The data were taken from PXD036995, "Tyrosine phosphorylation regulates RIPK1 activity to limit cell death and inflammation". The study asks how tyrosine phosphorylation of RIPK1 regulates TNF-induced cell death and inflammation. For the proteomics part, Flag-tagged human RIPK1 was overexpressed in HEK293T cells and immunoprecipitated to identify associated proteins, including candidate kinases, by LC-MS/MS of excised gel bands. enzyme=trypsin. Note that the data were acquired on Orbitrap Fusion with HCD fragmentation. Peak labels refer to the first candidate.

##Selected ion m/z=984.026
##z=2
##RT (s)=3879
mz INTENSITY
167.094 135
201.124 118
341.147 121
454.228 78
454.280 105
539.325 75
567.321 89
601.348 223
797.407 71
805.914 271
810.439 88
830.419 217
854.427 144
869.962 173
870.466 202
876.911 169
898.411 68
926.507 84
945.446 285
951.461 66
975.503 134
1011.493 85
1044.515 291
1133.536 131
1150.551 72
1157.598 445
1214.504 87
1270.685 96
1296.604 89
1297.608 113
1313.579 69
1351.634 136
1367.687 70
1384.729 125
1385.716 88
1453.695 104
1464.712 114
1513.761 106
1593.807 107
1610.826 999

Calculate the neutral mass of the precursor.
1966.037 Da, i.e. (m/z − 1.00728) × 2.

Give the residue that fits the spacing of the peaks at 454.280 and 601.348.
The gap equals 147.068 and corresponds to phenylalanine (F), which has a residue mass of 147.068.

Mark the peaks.
454.280 is y3, 601.348 is y4, 830.419 is y6, 945.446 is y7, 1044.515 is y8, 1157.598 is y9, 1270.685 is y10, 1384.729 is y11, 1610.826 is y13, 805.914 is y13 2+, 869.962 is y14 2+, 926.507 is y15 2+, 810.439 is b7, 1513.761 is b13, 854.427 is b14 2+, 1593.807 is y13-NH3, 797.407 is y13-NH3 2+, 201.124 is a2, 975.503 is precursor-NH3 2+, 341.147 is PEN internal, 870.466 is y14 2+ iso1

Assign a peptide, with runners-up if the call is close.
DLKPENILVDNDFH(cam)IK
P(correct): 90%
Other possibilities: none found